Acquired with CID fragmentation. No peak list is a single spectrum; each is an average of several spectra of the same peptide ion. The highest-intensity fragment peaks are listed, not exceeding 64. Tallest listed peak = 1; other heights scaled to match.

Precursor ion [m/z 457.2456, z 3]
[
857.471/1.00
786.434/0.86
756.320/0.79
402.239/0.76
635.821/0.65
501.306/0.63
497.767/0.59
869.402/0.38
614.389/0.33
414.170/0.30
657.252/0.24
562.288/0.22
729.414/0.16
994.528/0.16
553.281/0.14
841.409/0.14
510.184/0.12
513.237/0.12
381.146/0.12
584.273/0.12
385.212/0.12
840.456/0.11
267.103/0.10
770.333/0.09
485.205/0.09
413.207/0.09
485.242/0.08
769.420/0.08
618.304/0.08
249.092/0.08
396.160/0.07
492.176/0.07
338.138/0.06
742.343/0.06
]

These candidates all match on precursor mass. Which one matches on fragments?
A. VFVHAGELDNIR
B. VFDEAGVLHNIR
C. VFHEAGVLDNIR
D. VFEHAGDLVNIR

D, which is VFEHAGDLVNIR. A count of matched b and y ions gives 3 for A, 3 for B, 8 for C and 14 for D.

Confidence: firm
Ion assignments: 249.092 EH-H2O internal; 267.103 EH internal; 338.138 EHA internal; 381.146 HAGD internal; 385.212 y3-NH3; 396.160 FEH-H2O internal; 402.239 y3; 414.170 FEH internal; 485.205 FEHA internal; 485.242 a4; 497.767 y9²⁺; 501.306 y4; 513.237 b4; 553.281 y10-H2O²⁺; 562.288 y10²⁺; 584.273 b5; 614.389 y5; 635.821 y11²⁺; 729.414 y6; 756.320 b7; 786.434 y7; 841.409 a8; 857.471 y8; 869.402 b8; 994.528 y9